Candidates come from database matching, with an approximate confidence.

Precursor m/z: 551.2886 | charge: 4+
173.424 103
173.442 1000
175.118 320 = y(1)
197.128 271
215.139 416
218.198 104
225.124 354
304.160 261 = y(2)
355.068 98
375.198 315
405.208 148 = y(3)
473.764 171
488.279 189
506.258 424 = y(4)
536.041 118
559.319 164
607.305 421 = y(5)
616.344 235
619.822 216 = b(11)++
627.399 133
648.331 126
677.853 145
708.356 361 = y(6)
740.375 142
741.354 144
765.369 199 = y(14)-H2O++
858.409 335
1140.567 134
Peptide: TRNIGIM(+15.99)AHIDAGKTTTTER
Match confidence: fairly high
Alternative assignments: -
Calculated monoisotopic mass: 2201.1223 Da | Matched intensity: 33% | Cleavages seen: 7 of 19 | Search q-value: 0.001 | Protein match: Elongation factor G (fusA, Q18CF4) | Position in protein: 10-29 | Stretches of unproven order: T1-D11, A12-K14

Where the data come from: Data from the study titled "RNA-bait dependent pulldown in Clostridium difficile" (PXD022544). Sample organism: Clostridioides difficile 630. RNA-binding proteins of Clostridium difficile strain 630 were captured from cell lysate with biotinylated bait RNAs on streptavidin beads and identified by mass spectrometry. Recorded for this sample: strain: 630; material: cell lysate; extract: RNA-bait pull-down eluate (streptavidin beads). Digested with trypsin. The spectra come from Orbitrap Fusion, and fragmentation was by HCD.